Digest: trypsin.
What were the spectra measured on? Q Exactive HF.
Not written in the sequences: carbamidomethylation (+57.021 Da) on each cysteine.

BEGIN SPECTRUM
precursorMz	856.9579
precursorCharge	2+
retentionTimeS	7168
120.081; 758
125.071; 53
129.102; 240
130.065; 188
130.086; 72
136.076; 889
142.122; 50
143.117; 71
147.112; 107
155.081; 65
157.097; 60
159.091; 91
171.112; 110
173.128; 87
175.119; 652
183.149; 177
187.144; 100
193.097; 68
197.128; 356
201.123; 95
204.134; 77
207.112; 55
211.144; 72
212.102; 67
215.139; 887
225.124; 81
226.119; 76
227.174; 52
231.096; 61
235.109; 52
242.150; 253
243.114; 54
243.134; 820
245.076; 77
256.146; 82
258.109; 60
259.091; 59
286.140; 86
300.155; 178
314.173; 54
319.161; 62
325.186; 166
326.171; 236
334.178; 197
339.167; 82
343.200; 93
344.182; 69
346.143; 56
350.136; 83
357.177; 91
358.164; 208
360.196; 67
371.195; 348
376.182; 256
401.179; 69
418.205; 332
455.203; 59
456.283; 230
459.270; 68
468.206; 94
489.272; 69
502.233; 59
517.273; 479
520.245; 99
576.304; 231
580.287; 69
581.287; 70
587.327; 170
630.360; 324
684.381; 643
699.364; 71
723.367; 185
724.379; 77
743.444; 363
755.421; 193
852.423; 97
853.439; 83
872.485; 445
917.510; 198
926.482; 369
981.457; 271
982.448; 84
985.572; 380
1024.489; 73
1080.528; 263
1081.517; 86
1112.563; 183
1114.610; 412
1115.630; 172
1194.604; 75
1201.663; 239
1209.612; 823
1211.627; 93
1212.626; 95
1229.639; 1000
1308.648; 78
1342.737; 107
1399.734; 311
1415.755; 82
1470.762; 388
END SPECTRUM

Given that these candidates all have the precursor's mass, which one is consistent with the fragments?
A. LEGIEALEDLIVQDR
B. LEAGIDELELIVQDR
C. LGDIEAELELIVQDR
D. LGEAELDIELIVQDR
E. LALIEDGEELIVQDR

Candidate B.

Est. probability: 99%
Marked peaks:
175.119 → y1
418.205 → y3
517.273 → y4
630.360 → y5
743.444 → y6
872.485 → y7
985.572 → y8
1114.610 → y9
1229.639 → y10
1342.737 → y11
1399.734 → y12
1470.762 → y13
243.134 → b2
314.173 → b3
371.195 → b4
401.179 → y3-NH3
1211.627 → y10-H2O
1212.626 → y10-NH3
225.124 → b2-H2O
581.287 → b6-H2O
215.139 → a2
343.200 → a4
242.150 → int(AGI)
258.109 → int(EAG)
286.140 → int(GID)
357.177 → int(AGID)
358.164 → int(IDE)